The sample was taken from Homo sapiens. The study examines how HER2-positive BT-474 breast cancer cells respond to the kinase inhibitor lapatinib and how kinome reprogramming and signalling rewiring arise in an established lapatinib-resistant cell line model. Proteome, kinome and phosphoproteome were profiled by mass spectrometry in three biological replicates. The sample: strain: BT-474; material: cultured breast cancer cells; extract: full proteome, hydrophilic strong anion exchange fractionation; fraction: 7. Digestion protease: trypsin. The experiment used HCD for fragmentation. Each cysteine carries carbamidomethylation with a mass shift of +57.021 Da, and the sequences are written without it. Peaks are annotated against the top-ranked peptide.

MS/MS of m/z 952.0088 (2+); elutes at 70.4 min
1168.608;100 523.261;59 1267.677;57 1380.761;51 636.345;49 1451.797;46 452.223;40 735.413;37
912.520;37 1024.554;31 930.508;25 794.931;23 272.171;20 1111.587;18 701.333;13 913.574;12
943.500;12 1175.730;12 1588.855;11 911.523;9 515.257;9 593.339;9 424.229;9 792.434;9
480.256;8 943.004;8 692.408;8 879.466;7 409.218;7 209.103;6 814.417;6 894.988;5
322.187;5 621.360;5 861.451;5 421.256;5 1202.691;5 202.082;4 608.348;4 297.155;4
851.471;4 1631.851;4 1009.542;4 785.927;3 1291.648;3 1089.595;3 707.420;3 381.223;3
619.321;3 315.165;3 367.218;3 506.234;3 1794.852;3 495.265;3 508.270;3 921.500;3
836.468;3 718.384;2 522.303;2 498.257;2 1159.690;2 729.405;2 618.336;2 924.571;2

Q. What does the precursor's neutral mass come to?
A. Mass (neutral) 1902.003 Da, computed as (m/z − 1.00728) × 2.

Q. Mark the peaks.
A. 272.171 (y2) | 515.257 (y5) | 701.333 (y6) | 814.417 (y7) | 1024.554 (y9) | 1111.587 (y10) | 1168.608 (y11) | 1267.677 (y12) | 1380.761 (y13) | 1451.797 (y14) | 1588.855 (y15) | 794.931 (y15++) | 851.471 (y16++) | 894.988 (y17++) | 202.082 (b2) | 315.165 (b3) | 452.223 (b4) | 523.261 (b5) | 636.345 (b6) | 735.413 (b7) | 792.434 (b8) | 879.466 (b9) | 1089.595 (b11) | 1202.691 (b12) | 1631.851 (b16) | 785.927 (y15-H2O++) | 297.155 (b3-H2O) | 618.336 (b6-H2O) | 861.451 (b9-H2O) | 424.229 (a4) | 495.265 (a5) | 608.348 (a6) | 707.420 (a7) | 943.004 (prec-H2O++) | 943.500 (prec-NH3++) | 209.103 (int HA) | 322.187 (int LHA) | 409.218 (int SLHA) | 421.256 (int HALV)

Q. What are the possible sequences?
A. [Carbamyl]-ASLHALVGSPIIWGGEPR [99%]

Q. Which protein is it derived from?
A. Acyl-coenzyme A thioesterase 1 (ACOT1, Q86TX2), residues 372 to 389 (not unique: other genes encoding it, 1).

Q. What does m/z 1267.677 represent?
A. Ion y12 is the peak at m/z 1267.677: the last 12 residues (VGSPIIWGGEPR), charge 1+.